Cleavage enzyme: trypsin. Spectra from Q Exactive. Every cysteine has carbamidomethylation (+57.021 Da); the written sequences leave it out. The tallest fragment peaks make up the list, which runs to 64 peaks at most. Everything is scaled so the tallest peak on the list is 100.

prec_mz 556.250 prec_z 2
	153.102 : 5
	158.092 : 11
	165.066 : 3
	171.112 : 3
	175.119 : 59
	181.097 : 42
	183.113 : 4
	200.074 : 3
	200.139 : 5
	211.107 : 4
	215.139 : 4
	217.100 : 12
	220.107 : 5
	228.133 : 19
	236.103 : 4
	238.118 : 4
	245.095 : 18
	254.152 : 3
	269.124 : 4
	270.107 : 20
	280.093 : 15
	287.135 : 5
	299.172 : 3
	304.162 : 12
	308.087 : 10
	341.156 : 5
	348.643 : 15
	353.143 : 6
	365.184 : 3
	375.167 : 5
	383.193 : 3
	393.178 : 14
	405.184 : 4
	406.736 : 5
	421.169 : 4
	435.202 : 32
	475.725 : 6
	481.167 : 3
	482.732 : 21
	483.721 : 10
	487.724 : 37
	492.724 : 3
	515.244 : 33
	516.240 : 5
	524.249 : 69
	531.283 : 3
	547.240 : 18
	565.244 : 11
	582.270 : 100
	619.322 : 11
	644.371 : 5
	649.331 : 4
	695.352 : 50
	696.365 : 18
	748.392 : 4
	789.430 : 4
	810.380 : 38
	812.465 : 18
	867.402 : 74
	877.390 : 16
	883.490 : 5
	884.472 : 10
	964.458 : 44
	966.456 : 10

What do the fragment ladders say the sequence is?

The precursor, m/z 556.250 with charge state 2+, has neutral mass 1110.485 Da.

The y series goes from the C-terminus, and its starting value is water plus a proton (19.018):
y1 175.119: +156.101 = R
y2 304.162: +129.043 = E
y3 435.202: +131.040 = M
y4 582.270: +147.068 = F
y5 695.352: +113.082 = L/I
y6 810.380: +115.028 = D
y7 867.402: +57.022 = G
y8 964.458: +97.056 = P
From the end of the y ladder to the whole peptide (MH+): 147.03 = M(+15.99)

The peptide in the match is M[Oxidation]PGDLFMER, at 1110.484 Da by calculation. The ladders do not distinguish L from I.

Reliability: 0.99
Ions assigned: 158.092 is y1-NH3; 175.119 is y1; 181.097 is b2-CH4SO; 217.100 is a2; 238.118 is b3-CH4SO; 245.095 is b2; 270.107 is internal PGD; 287.135 is y2-NH3; 304.162 is y2; 353.143 is b4-CH4SO; 383.193 is internal PGDL; 435.202 is y3; 482.732 is y8 2+; 524.249 is parent-CH4SO 2+; 547.240 is parent-H2O 2+; 565.244 is y4-NH3; 582.270 is y4; 695.352 is y5; 810.380 is y6; 867.402 is y7; 964.458 is y8